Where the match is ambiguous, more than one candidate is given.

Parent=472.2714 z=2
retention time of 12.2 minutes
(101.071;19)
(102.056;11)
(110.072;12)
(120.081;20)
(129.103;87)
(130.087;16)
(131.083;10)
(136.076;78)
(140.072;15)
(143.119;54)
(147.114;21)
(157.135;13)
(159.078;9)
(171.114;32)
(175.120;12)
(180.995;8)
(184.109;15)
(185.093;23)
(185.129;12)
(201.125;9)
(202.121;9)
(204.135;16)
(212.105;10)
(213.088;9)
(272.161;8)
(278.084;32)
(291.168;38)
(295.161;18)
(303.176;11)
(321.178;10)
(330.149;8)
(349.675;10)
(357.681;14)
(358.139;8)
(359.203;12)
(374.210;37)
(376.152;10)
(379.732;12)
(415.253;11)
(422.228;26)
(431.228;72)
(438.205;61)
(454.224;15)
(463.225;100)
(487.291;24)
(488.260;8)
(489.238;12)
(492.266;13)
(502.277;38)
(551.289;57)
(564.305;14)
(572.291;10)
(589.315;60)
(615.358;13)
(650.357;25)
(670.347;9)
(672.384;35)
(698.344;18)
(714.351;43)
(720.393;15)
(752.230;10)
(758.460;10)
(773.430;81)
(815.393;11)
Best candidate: AVTGIQAGAR
Certainty: near certain
Chemical formula: C39H70N14O13
Precursor mass error: +3.8 ppm
Matched intensity: 22%
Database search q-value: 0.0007
Fragment assignments:
101.071 → Q immonium
143.119 → a2
171.114 → b2
175.120 → y1
272.161 → b3
303.176 → y3
374.210 → y4
502.277 → y5
615.358 → y6
672.384 → y7
773.430 → y8
Probable co-eluting peptide: QTYLM[Oxidation]SGK/2 at m/z 472.23, with y1 147.114, y2 204.135, y3 291.168, y4 438.205, y5 551.289, y6 714.351

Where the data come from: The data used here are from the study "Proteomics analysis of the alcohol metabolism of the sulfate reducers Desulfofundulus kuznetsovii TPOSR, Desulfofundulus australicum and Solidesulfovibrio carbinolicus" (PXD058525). Digestion of the proteins employed trypsin. The mass spectrometer used was Orbitrap Exploris 480, with HCD as the fragmentation method.